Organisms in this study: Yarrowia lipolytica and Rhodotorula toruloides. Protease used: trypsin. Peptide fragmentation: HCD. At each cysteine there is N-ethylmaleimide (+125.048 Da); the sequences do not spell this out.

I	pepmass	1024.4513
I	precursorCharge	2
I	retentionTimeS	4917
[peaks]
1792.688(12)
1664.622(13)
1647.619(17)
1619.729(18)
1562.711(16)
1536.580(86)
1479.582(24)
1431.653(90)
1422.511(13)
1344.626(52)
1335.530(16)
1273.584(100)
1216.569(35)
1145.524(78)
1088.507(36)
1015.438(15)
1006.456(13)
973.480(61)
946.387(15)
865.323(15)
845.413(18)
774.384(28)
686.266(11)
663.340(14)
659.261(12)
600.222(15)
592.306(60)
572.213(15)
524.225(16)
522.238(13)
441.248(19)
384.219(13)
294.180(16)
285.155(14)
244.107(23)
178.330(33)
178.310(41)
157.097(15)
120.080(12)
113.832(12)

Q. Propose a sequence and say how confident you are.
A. GWANGMSAGAGN(deam)GAAGFEFFK (prob. 0.99)

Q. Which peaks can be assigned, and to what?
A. 1273.58 is y13; 1431.65 is y15; 1145.52 is y11; 973.48 is y9; 1344.63 is y14; 1088.51 is y10; 1216.57 is y12; 774.38 is y6; 244.11 is b2; 441.25 is y3; 1619.73 is y17; 845.41 is y7; 1562.71 is y16; 294.18 is y2; 1015.44 is prec-H2O++; 600.22 is b6-NH3; 120.08 is imm. F; 686.27 is b7-H2O